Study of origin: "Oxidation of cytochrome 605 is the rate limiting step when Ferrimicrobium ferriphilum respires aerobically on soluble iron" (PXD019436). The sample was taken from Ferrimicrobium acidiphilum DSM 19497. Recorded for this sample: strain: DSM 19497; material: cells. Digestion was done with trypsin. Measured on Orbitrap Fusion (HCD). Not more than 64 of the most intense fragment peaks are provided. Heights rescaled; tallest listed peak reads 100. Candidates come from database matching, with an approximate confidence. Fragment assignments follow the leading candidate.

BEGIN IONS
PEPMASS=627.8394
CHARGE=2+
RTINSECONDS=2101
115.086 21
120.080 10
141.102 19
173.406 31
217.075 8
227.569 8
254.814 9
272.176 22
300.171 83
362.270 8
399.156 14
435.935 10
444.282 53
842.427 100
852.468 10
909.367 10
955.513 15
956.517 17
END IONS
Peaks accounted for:
* 842.427 = y(8)
* 300.171 = b(2)
* 444.282 = y(4)
* 272.176 = a(2)
* 956.517 = y(9) isotope
* 955.513 = y(9)
Ranking:
1. LWIPDADPSLK 90%
Mods: none | Formula: C59H91N13O17 | Mass error: -1.1 ppm | Bond coverage: 3 of 10 | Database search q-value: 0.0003 | Organism: Ferrimicrobium acidiphilum | Precursor neutral mass: 1253.664 Da | Stretches of unproven order: L1-W2, P4-D7, P8-K11